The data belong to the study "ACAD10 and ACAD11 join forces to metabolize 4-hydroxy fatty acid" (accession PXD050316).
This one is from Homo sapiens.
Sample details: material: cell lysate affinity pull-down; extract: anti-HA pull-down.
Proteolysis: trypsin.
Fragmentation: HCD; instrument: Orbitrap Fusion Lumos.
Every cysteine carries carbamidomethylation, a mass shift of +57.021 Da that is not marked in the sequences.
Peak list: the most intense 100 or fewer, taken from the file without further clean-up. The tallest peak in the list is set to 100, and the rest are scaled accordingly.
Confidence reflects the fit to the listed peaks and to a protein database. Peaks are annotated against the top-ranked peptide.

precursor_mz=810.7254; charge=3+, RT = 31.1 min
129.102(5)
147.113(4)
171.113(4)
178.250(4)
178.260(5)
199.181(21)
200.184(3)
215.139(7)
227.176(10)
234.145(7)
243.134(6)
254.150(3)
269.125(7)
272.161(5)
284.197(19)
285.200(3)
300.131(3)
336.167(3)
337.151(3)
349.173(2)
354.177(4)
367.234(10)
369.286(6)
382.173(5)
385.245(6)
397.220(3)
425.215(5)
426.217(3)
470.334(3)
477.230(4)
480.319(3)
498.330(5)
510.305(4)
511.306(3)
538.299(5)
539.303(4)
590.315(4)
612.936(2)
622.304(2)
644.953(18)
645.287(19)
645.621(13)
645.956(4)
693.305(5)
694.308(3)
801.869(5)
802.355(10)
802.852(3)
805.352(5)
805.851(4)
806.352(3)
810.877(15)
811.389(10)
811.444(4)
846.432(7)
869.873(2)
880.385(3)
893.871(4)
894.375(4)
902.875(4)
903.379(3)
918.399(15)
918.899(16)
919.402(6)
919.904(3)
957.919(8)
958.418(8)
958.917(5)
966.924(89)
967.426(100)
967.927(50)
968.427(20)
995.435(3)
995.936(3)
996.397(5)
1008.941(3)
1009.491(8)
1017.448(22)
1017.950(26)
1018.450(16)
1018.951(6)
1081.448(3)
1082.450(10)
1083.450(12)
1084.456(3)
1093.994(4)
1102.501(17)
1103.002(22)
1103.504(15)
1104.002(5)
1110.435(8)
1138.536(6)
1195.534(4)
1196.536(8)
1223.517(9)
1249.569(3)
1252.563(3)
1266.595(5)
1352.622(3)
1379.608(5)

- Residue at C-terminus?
  Lysine (K).

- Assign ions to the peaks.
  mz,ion
967.43,y19^2+i
966.92,y19^2
967.93,y19^2+2i
1017.95,y20^2+i
1017.45,y20^2
1103.00,y22^2+i
199.18,a2
968.43,y19^2+3i
284.20,b3
1102.50,y22^2
1018.45,y20^2+2i
918.90,y18^2+i
1103.50,y22^2+2i
918.40,y18^2
227.18,b2
957.92,y19-H2O^2
958.42,y19-H2O^2+i
215.14,internal LT
1018.95,y20^2+3i
919.40,y18^2+2i
385.25,internal LGLT
272.16,internal GLT
1104.00,y22^2+3i
498.33,b5
958.92,y19-H2O^2+2i
805.35,y16^2
129.10,y1-H2O
147.11,y1
171.11,internal LG
805.85,y16^2+i
1093.99,y22-NH3^2
480.32,b5-H2O
254.15,internal GLT-H2O
880.39,y8
285.20,b3+i
470.33,a5
1252.56,y11
919.90,y18^2+3i
1008.94,y20-NH3^2
806.35,y16^2+2i
200.18,a2+i
869.87,y17^2
622.30,y6

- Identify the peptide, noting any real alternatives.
  LLGLTPPEGGAGDRSEEEASSTEK, high, 99%

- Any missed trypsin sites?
  1, C-terminal to R14.